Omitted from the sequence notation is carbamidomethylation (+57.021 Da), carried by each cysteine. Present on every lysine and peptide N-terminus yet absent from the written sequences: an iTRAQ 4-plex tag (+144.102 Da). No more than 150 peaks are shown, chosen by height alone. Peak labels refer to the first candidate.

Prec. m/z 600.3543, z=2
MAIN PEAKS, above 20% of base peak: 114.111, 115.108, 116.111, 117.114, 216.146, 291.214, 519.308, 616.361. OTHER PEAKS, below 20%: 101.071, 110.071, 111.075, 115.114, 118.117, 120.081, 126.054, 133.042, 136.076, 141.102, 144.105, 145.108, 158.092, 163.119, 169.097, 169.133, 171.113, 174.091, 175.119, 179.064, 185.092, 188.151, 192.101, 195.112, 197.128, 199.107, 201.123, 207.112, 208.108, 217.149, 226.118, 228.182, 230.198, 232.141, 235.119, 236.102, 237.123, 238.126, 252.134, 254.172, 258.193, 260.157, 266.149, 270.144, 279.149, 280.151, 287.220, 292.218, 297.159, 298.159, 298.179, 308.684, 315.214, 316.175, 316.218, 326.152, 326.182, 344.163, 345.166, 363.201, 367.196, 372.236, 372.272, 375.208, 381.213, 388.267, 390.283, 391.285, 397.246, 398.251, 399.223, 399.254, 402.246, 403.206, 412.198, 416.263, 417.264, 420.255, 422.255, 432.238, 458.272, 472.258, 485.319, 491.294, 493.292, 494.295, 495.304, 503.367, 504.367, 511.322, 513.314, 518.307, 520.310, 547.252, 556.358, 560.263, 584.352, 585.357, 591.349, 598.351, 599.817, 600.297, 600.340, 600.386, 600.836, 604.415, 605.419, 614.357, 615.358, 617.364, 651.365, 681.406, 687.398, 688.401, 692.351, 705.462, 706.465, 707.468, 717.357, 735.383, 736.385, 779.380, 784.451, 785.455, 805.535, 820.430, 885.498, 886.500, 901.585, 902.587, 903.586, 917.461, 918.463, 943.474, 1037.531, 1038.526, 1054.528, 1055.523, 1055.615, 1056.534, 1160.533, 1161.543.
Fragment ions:
y1 +K	291.214
y2 +M	422.255
y3 +P	519.308
y4 +P	616.361
y4^2	308.684
y5 +A	687.398
y6 +P	784.451
y7 +T	885.498
b1 +A	216.146
b2 +V	315.214
b3 +T	416.263
b4 +P	513.314
b5 +A	584.352
b6 +P	681.406
y4-18	598.351
b3-18	398.251
b4-18	495.304
a1	188.151
a2	287.220
a3	388.267
a4	485.319
a5	556.358
prec-18^2	591.349
internal PA-28	141.102
internal PA	169.097
internal TP-28	171.113
internal PP	195.112
internal TP	199.107
internal VT	201.123
internal TPA-18	252.134
internal PAP	266.149
internal TPA	270.144
internal PPM	326.152
internal PAPP	363.201
internal TPAP	367.196
tag ion	145.108
reporter ion	114.111
reporter ion	115.108
reporter ion	115.114
reporter ion	116.111
reporter ion	117.114
reporter ion 13C	118.117
b1 13C	217.149
y1 13C	292.218
b2 13C	316.218
b3-18 13C	399.254
b3 13C	417.264
y3 13C	520.310
b5 13C	585.357
y4 13C	617.364
y5 13C	688.401
y6 13C	785.455
y7 13C	886.500
Matches: {"AVTPAPPMK": "99%"}
PTMs: only the fixed ones; Elemental formula: C49[13C]6H94N12[15N]2O13S; Theoretical neutral mass: 1198.6988 Da; Precursor mass error: -3.9 ppm; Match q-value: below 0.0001; Source protein: NADH dehydrogenase [ubiquinone] 1 alpha subcomplex subunit 7 (Ndufa7, Q9Z1P6); Protein's organism: Mus musculus; Measured neutral mass: 1198.694 Da

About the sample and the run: Species sampled: Mus musculus. Recorded for this sample: material: sperm; itraq mix: Cmtm4 knockout and wild type. Proteolysis: trypsin. MS instrument: Q Exactive.